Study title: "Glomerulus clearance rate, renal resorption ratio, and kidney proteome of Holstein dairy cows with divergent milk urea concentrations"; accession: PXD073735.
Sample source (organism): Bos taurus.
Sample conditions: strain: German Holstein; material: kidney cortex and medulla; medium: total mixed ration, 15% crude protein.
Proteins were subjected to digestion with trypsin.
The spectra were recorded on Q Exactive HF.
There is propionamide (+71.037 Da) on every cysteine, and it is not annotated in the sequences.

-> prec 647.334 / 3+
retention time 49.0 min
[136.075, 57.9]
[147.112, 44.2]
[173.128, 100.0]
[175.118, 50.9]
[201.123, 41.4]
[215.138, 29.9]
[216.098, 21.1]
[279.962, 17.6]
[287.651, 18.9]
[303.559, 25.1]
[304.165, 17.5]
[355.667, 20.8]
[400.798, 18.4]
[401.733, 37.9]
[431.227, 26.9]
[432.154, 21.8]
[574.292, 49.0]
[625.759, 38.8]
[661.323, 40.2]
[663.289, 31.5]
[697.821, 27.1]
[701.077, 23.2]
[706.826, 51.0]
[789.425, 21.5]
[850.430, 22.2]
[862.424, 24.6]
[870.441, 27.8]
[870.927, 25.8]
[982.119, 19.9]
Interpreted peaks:
  173.128 a2+
  175.118 y1+
  201.123 b2+
  215.138 int LT
  216.098 int SQ
  287.651 y5++
  574.292 y5+
  661.323 y6+
  697.821 y14-H2O++
  706.826 y14++
  870.441 y17++
Interpretation: SLTLLPHGTSNSASPSSQR (confidence 90%)
Modified residues: none | Elemental formula: C80H134N26O30 | Calculated mass: 1938.9759 Da | Matched intensity: 48% | Bonds covered: 5 of 18 | Protein match: Oxysterol-binding protein (OSBPL10, F1MFD9) | Measured neutral mass: 1938.980 Da